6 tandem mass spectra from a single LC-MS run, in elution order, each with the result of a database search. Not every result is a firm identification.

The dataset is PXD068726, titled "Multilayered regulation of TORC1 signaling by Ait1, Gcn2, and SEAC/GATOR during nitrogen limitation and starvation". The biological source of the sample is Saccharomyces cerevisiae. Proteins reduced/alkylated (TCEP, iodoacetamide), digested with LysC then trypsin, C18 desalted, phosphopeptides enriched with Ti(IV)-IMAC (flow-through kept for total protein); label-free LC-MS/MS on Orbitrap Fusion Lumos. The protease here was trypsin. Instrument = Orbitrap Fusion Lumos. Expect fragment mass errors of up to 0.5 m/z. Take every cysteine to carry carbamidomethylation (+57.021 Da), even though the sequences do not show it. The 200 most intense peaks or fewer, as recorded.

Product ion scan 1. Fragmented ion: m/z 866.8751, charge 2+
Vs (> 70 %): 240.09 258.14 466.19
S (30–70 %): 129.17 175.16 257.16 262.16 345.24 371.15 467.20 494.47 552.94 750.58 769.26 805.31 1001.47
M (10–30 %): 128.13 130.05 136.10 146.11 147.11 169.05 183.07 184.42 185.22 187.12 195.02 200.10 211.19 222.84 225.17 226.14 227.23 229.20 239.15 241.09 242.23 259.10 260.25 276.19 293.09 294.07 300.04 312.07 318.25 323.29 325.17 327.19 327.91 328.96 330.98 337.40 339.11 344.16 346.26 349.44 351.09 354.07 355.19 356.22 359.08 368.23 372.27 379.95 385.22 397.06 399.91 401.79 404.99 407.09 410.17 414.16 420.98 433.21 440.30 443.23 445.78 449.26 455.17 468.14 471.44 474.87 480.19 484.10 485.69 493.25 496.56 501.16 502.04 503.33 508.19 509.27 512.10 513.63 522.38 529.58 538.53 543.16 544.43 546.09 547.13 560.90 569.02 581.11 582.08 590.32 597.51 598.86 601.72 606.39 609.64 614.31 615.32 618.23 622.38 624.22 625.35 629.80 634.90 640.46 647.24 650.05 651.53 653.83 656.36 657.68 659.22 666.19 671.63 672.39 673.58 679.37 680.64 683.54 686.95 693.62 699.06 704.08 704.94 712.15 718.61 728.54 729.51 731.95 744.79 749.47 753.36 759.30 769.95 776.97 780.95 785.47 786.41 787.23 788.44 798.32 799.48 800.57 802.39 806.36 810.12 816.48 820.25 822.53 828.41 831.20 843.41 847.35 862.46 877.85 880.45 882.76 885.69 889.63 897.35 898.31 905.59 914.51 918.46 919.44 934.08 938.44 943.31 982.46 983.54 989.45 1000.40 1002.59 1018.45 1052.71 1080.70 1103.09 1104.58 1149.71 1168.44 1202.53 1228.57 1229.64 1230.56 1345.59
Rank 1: SSTINNDSDSLSS[Phospho]PTK 95%
Taxon: Saccharomyces cerevisiae; Neutral mass: 1731.736 Da
Peak labels: 129.17: y1-H2O, 147.11: y1 or a2, 175.16: b2, 258.14: b3-H2O, 276.19: b3, 345.24: y3, 371.15: b4-H2O, 503.33: b5, 512.10: y4, 614.31: y6-H3PO4, 799.48: y7, 816.48: y8-H3PO4, 914.51: y8, 1001.47: y9, 1002.59: y9 M+1, 1018.45: y10-H3PO4, 1230.56: y11

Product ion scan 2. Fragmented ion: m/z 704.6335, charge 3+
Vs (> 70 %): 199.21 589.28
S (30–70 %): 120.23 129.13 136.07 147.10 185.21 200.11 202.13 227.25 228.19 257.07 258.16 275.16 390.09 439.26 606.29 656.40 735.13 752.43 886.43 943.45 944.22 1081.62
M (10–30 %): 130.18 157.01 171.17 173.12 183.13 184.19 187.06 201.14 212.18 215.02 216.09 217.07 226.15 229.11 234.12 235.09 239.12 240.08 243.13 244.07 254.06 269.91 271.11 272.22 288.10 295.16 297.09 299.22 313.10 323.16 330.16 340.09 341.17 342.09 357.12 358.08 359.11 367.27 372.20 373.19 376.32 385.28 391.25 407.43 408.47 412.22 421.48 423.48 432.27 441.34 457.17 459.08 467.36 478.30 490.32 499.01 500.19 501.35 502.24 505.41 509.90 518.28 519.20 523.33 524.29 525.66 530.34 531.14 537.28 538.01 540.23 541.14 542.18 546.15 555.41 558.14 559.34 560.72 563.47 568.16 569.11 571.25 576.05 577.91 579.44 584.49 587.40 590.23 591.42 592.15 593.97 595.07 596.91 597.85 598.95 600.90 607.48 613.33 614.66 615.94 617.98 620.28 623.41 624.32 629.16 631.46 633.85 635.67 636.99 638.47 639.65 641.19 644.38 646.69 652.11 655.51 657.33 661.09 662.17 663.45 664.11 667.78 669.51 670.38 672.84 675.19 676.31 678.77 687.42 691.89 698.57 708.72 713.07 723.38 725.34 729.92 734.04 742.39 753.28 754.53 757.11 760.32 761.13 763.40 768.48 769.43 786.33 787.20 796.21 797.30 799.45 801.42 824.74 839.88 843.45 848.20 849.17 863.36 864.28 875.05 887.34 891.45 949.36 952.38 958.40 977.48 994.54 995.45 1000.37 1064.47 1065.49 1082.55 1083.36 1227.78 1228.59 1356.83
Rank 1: SNS[Phospho]SVTNNFSNQYAQDQK 65% / SNSS[Phospho]VTNNFSNQYAQDQK 20% / S[Phospho]NSSVTNNFSNQYAQDQK 5% / SNSSVT[Phospho]NNFSNQYAQDQK 5%
Localization is not certain.
Taxon: Saccharomyces cerevisiae; Neutral mass: 2110.879 Da
Peak labels for the leading candidate: 120.23: imm F, 129.13: y1-H2O, 136.07: imm Y, 147.10: y1, 202.13: b2, 258.16: y2-NH3, 271.11: b3-H3PO4, 275.16: y2, 372.20: y3-H2O, 390.09: y3, 457.17: b5-H3PO4, 467.36: b9-H3PO4^2+, 518.28: y4, 589.28: y5, 590.23: y5 M+1, 752.43: y6, 786.33: b8-H3PO4, 994.54: y8, 995.45: y8 M+1, 1081.62: y9, 1082.55: y9 M+1

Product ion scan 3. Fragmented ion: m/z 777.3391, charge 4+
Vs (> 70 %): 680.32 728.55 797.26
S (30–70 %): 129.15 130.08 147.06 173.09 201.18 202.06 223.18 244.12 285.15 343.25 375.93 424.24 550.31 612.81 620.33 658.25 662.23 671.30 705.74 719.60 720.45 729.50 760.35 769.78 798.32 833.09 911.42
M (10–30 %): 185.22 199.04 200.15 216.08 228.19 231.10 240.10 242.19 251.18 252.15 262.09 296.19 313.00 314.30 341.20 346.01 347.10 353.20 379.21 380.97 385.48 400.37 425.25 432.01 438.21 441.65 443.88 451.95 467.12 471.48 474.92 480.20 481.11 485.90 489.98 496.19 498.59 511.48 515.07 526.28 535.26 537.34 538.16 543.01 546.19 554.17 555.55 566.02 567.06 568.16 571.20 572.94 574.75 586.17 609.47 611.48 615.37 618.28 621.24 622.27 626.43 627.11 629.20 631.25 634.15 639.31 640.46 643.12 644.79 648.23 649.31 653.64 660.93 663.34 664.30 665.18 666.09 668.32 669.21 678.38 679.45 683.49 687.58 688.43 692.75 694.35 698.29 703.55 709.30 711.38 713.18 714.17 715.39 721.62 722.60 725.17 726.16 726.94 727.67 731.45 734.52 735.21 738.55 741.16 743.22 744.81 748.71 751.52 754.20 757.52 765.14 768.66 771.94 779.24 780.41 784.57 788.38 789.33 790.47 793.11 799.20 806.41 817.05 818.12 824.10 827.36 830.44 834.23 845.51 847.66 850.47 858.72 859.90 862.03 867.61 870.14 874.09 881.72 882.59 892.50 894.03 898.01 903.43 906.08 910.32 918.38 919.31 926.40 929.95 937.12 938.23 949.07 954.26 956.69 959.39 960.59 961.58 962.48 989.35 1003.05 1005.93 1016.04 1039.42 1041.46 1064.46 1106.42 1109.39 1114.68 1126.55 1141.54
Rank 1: HISNDDDIENSSQLSNIHAS[Phospho]MENVNDK 80% / HISNDDDIENS[Phospho]SQLSNIHASMENVNDK 5% / HISNDDDIENSSQLS[Phospho]NIHASMENVNDK 5%
Localization is not certain.
Taxon: Saccharomyces cerevisiae; Neutral mass: 3105.327 Da
Peak labels for the leading candidate: 129.15: y1-H2O, 147.06: y1, 223.18: a2, 251.18: b2, 262.09: y2, 375.93: y3, 612.81: y10^2+, 728.55: b13^2+, 769.78: y13^2+, 797.26: b7, 798.32: b7 M+1, 910.32: b8, 989.35: y9-H3PO4, 1039.42: b9

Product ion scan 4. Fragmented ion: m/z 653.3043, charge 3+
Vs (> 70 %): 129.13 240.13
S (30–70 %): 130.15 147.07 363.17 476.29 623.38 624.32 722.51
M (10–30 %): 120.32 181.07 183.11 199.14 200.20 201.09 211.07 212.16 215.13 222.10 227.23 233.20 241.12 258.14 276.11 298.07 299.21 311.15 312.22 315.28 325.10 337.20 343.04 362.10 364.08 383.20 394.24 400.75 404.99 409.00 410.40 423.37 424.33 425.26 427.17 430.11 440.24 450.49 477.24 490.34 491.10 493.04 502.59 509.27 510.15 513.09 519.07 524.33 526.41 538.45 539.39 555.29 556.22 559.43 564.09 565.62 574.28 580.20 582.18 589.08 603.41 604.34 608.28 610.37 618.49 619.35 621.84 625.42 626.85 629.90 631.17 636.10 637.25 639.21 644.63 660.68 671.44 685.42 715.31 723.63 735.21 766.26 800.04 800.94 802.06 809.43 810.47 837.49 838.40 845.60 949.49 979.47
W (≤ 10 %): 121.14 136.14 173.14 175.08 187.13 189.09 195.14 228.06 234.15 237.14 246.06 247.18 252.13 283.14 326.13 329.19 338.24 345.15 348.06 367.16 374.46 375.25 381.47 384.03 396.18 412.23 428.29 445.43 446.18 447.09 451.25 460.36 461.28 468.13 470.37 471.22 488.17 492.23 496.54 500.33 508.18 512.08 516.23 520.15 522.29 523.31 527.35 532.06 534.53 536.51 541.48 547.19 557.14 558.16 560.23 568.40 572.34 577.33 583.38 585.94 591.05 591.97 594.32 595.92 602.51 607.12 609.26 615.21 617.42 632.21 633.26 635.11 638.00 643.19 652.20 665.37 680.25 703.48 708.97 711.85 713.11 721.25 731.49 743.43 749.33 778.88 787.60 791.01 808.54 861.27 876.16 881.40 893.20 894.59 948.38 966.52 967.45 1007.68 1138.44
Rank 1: EKPLNS[Phospho]DQEDVFISEK 99%
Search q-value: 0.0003; Taxon: Saccharomyces cerevisiae; Neutral mass: 1956.891 Da
Peak labels: 129.13: y1-H2O, 147.07: y1, 240.13: b2-H2O, 258.14: b2 or y2-H2O, 276.11: y2, 337.20: b3-H2O, 363.17: y3, 364.08: y3 M+1, 476.29: y4, 477.24: y4 M+1, 623.38: y5, 624.32: y5 M+1, 722.51: y6, 723.63: y6 M+1, 749.33: b6, 837.49: y7, 838.40: y7 M+1, 894.59: b8-H3PO4, 966.52: y8

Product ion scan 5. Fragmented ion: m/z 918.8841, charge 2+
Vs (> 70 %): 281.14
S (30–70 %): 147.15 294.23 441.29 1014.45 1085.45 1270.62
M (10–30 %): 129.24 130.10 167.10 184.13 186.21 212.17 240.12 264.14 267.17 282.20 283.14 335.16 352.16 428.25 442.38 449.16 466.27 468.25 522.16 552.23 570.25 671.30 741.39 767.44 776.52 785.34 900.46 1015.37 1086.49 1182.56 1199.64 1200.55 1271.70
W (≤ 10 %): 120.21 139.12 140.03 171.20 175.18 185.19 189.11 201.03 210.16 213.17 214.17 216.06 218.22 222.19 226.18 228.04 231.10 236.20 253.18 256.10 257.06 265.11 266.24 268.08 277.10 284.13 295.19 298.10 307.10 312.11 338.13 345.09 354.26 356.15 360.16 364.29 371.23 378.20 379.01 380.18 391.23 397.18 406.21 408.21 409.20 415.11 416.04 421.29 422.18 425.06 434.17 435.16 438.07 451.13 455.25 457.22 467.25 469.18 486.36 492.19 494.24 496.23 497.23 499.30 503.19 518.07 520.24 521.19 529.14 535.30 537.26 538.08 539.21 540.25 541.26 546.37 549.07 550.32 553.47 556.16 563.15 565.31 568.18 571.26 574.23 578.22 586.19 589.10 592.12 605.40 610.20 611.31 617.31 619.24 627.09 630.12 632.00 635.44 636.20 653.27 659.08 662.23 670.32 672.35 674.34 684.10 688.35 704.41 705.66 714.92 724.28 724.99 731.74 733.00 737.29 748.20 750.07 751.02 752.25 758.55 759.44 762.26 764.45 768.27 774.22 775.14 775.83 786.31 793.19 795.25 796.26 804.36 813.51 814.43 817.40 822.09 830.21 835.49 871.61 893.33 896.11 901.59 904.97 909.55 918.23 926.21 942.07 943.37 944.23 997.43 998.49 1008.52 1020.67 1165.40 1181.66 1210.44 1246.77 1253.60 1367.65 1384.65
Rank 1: STS[Phospho]PNANANDNTEFFK 90% / S[Phospho]TSPNANANDNTEFFK 5%
Localization is not certain.
Taxon: Saccharomyces cerevisiae; Neutral mass: 1835.754 Da
Peak labels for the leading candidate: 120.21: imm F, 147.15: y1, 171.20: b2-H2O, 189.11: b2, 294.23: y2, 338.13: b3-H2O, 356.15: b3, 435.16: b4-H2O, 441.29: y3, 442.38: y3 M+1, 539.21: a5, 540.25: b6-H3PO4, 570.25: y4, 571.26: y4 M+1, 671.30: y5, 672.35: y5 M+1, 724.28: a7, 741.39: y13^2+, 752.25: b7, 767.44: y6-H2O, 768.27: y6-H2O M+1, 785.34: y6, 786.31: y6 M+1, 900.46: y7, 901.59: y7 M+1, 997.43: y8-NH3, 998.49: y8-NH3 M+1, 1014.45: y8, 1015.37: y8 M+1, 1085.45: y9, 1086.49: y9 M+1, 1182.56: y10-NH3, 1199.64: y10, 1200.55: y10 M+1, 1253.60: y11-NH3, 1270.62: y11, 1271.70: y11 M+1, 1367.65: y12-NH3, 1384.65: y12

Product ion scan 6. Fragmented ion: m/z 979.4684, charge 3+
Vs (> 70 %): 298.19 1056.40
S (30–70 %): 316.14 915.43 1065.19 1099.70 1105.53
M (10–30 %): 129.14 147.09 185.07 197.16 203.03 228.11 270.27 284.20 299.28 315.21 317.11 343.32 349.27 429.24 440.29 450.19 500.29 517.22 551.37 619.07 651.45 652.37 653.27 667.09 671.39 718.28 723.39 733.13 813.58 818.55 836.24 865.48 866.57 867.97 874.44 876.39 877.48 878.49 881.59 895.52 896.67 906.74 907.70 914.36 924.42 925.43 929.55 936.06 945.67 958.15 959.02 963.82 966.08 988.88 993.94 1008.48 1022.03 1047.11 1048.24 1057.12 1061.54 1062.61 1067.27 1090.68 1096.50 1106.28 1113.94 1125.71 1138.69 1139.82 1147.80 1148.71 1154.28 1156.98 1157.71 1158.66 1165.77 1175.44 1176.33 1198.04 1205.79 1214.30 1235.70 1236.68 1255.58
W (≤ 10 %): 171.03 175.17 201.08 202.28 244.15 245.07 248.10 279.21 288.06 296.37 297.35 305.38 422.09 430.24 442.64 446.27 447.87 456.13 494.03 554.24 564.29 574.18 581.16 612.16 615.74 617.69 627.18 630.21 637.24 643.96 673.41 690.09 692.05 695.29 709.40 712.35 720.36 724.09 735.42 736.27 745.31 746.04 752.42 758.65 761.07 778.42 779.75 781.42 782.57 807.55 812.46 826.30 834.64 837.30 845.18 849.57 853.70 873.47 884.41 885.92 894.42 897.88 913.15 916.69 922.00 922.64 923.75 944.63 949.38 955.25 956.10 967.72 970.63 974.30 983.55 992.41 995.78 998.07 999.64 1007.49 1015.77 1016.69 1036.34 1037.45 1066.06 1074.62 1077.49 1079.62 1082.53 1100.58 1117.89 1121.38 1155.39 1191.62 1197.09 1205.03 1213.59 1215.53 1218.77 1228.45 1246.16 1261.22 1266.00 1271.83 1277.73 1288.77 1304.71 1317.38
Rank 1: DSIINSPVSGRQS[Phospho]IS[Phospho]PTLSNATTTTTK 45% / DSIINSPVS[Phospho]GRQSIS[Phospho]PTLSNATTTTTK 25% / DSIINS[Phospho]PVSGRQSIS[Phospho]PTLSNATTTTTK 15% / DSIINSPVS[Phospho]GRQS[Phospho]ISPTLSNATTTTTK 5%
Localization is not certain.
Taxon: Saccharomyces cerevisiae; Neutral mass: 2935.383 Da
Peak labels for the leading candidate: 147.09: y1, 203.03: b2, 248.10: y2, 298.19: b3-H2O, 316.14: b3, 349.27: y3, 429.24: b4, 450.19: y4, 551.37: y5, 630.21: b6, 652.37: y6, 723.39: y7, 826.30: b8, 924.42: y9, 958.15: b18-H3PO4^2+, 970.63: b10, 1056.40: y19^2+, 1105.53: y20^2+, 1138.69: y11, 1154.28: y21^2+, 1235.70: y12, 1236.68: y12 M+1, 1304.71: y13-H3PO4